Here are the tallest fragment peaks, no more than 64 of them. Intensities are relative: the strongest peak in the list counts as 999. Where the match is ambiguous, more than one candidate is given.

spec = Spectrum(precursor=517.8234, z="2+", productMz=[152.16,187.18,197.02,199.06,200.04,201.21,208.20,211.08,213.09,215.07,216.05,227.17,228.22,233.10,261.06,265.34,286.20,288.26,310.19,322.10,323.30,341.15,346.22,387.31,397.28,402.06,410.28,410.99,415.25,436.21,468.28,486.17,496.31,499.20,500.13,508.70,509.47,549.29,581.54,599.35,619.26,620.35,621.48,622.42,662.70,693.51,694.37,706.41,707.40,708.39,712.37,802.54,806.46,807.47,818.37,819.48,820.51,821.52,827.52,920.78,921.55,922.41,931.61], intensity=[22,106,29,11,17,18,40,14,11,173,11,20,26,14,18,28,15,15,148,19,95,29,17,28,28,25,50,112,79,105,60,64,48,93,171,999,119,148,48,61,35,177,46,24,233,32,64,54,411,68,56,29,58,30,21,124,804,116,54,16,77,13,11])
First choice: LTLSALLDGK(+4)
Confidence: about even
Could also be: LTLSALIDGK(+4) - about even
The I/L forms fit the peaks equally well.
Observed mass: 1033.632 Da
Peaks accounted for (first sequence):
y(2)+ 208.20
y(3)+ 323.30
y(4)+ 436.21
y(5)+ 549.29
y(6)+ 620.35
y(7)+ 707.40
y(8)+ 820.51
y(8)++ 410.99
y(9)+ 921.55
b(2)+ 215.07
b(4)+ 415.25
b(5)+ 486.17
b(6)+ 599.35
b(7)+ 712.37
b(8)+ 827.52
y(8)-H2O+ 802.54
b(2)-H2O+ 197.02
b(3)-H2O+ 310.19
b(4)-H2O+ 397.28
b(5)-H2O+ 468.28
b(7)-H2O+ 694.37
a(2)+ 187.18
a(4)+ 387.31
precursor-H2O++ 508.70
y(6)+ M+1 621.48
y(7)+ M+1 708.39
y(8)+ M+1 821.52
y(9)+ M+1 922.41

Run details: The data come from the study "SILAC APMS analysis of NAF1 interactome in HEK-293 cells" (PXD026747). The sample material stems from Homo sapiens. Sample details: strain: Flp-In T-REx 293; material: cells; time: 3 h induction. Enzymatic digestion was performed using trypsin. Spectra were acquired on LTQ Orbitrap Elite. The fragment scans are low resolution (about ±0.5 m/z).